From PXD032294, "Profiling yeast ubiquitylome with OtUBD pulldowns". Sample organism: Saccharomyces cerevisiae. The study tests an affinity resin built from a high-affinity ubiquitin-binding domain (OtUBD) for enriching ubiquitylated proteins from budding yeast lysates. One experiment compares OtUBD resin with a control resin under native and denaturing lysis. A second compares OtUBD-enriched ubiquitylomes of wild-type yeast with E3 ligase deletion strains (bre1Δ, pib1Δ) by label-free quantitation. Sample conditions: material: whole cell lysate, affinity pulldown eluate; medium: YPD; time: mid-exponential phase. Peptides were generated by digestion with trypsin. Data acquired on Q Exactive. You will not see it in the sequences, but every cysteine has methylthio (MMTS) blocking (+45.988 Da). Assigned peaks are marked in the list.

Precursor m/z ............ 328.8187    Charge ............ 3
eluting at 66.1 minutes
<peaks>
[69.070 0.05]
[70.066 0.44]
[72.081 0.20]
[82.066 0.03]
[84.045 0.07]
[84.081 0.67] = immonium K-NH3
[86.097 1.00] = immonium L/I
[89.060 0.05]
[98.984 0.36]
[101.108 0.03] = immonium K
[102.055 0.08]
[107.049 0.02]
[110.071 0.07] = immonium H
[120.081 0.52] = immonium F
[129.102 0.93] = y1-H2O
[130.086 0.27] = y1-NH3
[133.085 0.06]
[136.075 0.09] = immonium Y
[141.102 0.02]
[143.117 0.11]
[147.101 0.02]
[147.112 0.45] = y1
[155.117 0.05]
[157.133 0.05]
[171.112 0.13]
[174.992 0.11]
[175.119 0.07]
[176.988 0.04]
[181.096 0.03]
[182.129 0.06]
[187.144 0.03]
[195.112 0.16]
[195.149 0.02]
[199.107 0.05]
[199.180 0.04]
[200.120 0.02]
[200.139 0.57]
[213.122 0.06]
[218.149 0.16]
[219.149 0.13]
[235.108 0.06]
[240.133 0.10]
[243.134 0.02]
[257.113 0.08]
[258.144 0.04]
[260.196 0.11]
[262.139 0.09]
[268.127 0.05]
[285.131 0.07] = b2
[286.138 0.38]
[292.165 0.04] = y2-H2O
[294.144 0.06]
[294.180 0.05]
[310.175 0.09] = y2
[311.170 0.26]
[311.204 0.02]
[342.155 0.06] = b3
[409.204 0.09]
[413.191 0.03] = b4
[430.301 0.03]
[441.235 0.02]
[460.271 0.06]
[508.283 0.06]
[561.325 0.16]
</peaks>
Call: FHGACLYK, high
Modified residues: only the fixed ones
Theoretical neutral mass: 983.4357 Da
Error: -1.5 ppm
Intensity explained: 46%
Cleavages seen: 5 of 7
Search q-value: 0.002
From protein: E3 ubiquitin-protein ligase listerin (RKR1, Q04781)
Species: Saccharomyces cerevisiae
Order not fixed by the main ion series: F1-H2, C5-L6